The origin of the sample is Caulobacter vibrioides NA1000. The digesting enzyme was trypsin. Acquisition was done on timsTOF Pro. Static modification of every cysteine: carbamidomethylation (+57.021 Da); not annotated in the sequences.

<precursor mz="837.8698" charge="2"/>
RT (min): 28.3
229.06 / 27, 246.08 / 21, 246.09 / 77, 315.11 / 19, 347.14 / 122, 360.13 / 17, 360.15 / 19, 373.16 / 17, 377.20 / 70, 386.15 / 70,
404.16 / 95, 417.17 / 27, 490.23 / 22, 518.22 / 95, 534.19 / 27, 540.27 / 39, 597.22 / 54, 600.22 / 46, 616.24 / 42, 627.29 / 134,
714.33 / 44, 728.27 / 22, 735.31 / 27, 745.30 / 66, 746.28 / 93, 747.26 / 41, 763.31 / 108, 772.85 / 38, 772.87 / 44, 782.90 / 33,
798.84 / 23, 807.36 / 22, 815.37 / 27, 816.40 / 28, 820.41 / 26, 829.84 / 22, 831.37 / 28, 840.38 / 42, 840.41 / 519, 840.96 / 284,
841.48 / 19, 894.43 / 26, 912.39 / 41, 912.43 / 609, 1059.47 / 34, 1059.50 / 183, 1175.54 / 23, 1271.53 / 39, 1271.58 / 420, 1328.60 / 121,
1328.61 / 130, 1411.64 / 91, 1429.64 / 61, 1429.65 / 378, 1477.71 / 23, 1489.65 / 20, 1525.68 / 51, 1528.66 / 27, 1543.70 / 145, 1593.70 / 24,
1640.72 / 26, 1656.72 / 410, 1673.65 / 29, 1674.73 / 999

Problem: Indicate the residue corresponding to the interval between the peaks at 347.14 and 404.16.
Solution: Delta = 57.02; match: glycine (G) (residue mass 57.02).

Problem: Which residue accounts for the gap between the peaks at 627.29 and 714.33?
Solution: The distance between the peaks is 87.04, which fits the residue mass of serine (S), 87.03.

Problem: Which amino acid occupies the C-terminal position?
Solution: Lysine, K.

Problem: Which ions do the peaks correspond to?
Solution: 229.06: b2-NH3, 246.09: b2, 347.14: b3, 377.20: y3, 386.15: b4-H2O, 404.16: b4, 540.27: y4, 616.24: b6, 627.29: y5, 714.33: y6, 735.31: a7, 745.30: b7-H2O, 746.28: b7-NH3, 763.31: b7, 815.37: y7, 894.43: y8-H2O, 912.43: y8, 1059.50: y9, 1271.58: y11, 1328.60: y12, 1411.64: y13-H2O, 1429.65: y13, 1525.68: y14-H2O, 1543.70: y14, 1674.73: precursor

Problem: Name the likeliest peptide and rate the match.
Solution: MNTGPDFPTSSYETK
Posterior probability: 99%